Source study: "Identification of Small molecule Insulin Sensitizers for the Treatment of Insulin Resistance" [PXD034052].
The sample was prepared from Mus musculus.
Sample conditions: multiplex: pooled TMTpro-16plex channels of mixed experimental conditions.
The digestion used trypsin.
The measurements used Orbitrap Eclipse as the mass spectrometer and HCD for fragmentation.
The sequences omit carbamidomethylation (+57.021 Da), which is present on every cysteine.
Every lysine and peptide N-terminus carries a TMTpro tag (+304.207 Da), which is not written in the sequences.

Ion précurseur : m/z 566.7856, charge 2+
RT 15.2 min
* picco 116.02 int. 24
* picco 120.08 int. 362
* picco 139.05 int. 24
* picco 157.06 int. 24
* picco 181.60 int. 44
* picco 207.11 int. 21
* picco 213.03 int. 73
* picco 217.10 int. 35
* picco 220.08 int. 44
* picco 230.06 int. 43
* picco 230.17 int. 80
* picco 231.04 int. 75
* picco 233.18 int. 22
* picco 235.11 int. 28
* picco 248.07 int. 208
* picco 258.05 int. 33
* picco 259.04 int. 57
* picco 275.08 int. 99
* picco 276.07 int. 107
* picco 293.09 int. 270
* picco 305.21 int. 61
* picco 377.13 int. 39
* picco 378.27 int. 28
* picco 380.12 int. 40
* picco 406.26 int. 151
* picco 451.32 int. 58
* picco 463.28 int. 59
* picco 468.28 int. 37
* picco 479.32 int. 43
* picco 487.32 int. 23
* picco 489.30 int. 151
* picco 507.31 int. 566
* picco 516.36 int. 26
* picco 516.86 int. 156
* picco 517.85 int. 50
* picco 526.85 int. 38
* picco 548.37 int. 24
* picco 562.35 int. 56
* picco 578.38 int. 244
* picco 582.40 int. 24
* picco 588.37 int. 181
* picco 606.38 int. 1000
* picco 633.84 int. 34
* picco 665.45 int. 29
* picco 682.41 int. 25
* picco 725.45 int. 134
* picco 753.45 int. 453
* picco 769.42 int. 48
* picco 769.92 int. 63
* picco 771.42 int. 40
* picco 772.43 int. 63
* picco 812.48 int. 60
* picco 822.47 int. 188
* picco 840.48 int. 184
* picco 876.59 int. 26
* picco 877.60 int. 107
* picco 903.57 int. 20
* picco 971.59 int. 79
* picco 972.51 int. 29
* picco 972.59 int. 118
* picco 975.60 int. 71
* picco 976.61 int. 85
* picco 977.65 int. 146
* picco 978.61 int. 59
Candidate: TTVFSCN
Certainty: 95%
PTMs: only the fixed ones
Elemental formula: C42[13C]7H78N10[15N]2O16S
Theoretical neutral mass: 1131.5555 Da
Error: +1.0 ppm
Explained intensity: 69%
Neutral mass: 1131.557 Da
Residues whose order the peaks leave open: C6-N7
Fragment matches: 120.08 -> immonium F, 207.11 -> int(FS-CO), 217.10 -> int(FS-H2O), 220.08 -> int(SC-CO), 230.06 -> int(SC-H2O), 235.11 -> int(FS), 248.07 -> int(SC), 275.08 -> y2-H2O, 276.07 -> y2-NH3, 293.09 -> y2, 305.21 -> cleaved tag, 378.27 -> a1, 380.12 -> y3, 406.26 -> b1, 479.32 -> a2, 489.30 -> b2-H2O, 507.31 -> b2, 578.38 -> a3, 588.37 -> b3-H2O, 606.38 -> b3, 725.45 -> a4, 753.45 -> b4, 812.48 -> a5, 822.47 -> b5-H2O, 840.48 -> b5